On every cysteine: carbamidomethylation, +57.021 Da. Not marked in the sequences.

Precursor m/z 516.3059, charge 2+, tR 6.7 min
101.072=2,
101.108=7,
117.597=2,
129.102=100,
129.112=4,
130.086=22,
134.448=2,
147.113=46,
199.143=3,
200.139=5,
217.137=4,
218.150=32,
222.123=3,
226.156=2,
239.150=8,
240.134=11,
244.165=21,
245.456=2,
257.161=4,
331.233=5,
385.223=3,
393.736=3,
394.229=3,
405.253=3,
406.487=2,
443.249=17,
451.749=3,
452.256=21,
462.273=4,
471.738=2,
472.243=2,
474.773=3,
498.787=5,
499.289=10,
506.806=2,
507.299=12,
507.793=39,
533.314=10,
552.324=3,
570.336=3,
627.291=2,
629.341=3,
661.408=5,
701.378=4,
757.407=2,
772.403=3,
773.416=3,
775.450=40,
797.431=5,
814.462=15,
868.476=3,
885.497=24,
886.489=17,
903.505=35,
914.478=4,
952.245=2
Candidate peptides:
1. KQNKAMLAK [0.99]
Modified residues: none | Formula: C44H82N14O12S | Theoretical neutral mass: 1030.5957 Da | Precursor mass error: +1.5 ppm | Explained intensity: 83% | Species: Homo sapiens | Neutral mass: 1030.597 Da
Peak assignments:
101.072=2 Imm-Q,
101.108=7 a1,
117.597=2 ?,
129.102=100 y1-H2O,
129.112=4 ?,
130.086=22 y1-NH3,
134.448=2 ?,
147.113=46 y1,
199.143=3 ?,
200.139=5 y2-H2O,
217.137=4 ?,
218.150=32 y2,
222.123=3 ?,
226.156=2 ?,
239.150=8 b2-H2O,
240.134=11 b2-NH3,
244.165=21 ?,
245.456=2 ?,
257.161=4 b2,
331.233=5 y3,
385.223=3 ?,
393.736=3 ?,
394.229=3 ?,
405.253=3 ?,
406.487=2 ?,
443.249=17 b8++,
451.749=3 ?,
452.256=21 y8++,
462.273=4 y4,
471.738=2 ?,
472.243=2 ?,
474.773=3 ?,
498.787=5 ?,
499.289=10 ?,
506.806=2 ?,
507.299=12 prec-H2O++,
507.793=39 prec-NH3++,
533.314=10 y5,
552.324=3 b5-H2O,
570.336=3 b5,
627.291=2 ?,
629.341=3 ?,
661.408=5 y6,
701.378=4 b6,
757.407=2 ?,
772.403=3 ?,
773.416=3 ?,
775.450=40 y7,
797.431=5 b7-NH3,
814.462=15 b7,
868.476=3 b8-NH3,
885.497=24 b8,
886.489=17 y8-NH3,
903.505=35 y8,
914.478=4 ?,
952.245=2 ?

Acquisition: Organism(s): Homo sapiens. Sample details: strain: SUP-B15; material: cells; extract: HLA class I bound peptides (immunoprecipitation); method: Q Exactive. The data were collected using HCD fragmentation.